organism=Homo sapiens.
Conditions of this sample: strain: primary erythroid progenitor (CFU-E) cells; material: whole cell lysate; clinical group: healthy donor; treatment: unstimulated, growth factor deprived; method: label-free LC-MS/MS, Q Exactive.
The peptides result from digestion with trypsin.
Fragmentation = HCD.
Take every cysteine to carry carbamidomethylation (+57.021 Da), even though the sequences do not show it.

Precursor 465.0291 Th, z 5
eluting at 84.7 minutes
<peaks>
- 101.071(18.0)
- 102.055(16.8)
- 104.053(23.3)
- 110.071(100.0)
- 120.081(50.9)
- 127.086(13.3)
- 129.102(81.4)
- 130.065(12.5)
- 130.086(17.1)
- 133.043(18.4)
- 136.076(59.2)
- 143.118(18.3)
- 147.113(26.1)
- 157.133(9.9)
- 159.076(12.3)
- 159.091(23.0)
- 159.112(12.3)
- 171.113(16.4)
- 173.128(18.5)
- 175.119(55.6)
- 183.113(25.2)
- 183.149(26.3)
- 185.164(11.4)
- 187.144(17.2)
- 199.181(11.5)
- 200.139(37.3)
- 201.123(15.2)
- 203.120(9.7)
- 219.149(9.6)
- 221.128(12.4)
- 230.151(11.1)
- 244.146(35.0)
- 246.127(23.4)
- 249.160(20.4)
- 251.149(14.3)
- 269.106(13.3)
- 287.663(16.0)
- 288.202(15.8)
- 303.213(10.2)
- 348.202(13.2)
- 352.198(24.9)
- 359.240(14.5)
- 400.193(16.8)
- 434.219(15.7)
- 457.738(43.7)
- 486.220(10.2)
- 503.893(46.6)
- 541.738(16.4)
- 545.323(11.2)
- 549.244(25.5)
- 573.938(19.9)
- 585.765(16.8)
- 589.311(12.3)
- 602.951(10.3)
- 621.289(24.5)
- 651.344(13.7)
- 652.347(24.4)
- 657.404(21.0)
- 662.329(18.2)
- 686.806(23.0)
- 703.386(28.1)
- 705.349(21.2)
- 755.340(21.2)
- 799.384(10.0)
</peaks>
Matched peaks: 175.119 y1, 434.219 y3, 549.244 y4, 662.329 y5, 799.384 y6, 400.193 y6^2, 486.220 y8^2, 585.765 y10^2, 621.289 y11^2, 686.806 y12^2, 755.340 y13^2, 503.893 y13^3, 573.938 y15^3, 602.951 y16^3, 230.151 b2, 541.738 y9-NH3^2, 348.202 int PIH, 101.071 imm(Q), 104.053 imm(M), 110.071 imm(H), 133.043 imm(C(cam))
Rank 1: TKN[Deamidated]GLSPIHMAAQGDHLDCVR
P(correct): 0.98
Formula: C96H157N31O32S2 | Precursor error: +1.7 ppm | Bonds covered: 13 of 20 | From protein: Ankyrin-1 (ANK1, P16157) | Precursor neutral mass: 2320.109 Da | Residues the ladder does not order: T1-K2, N3-L5, P7-I8, A12-Q13, G14-D15, C19-V20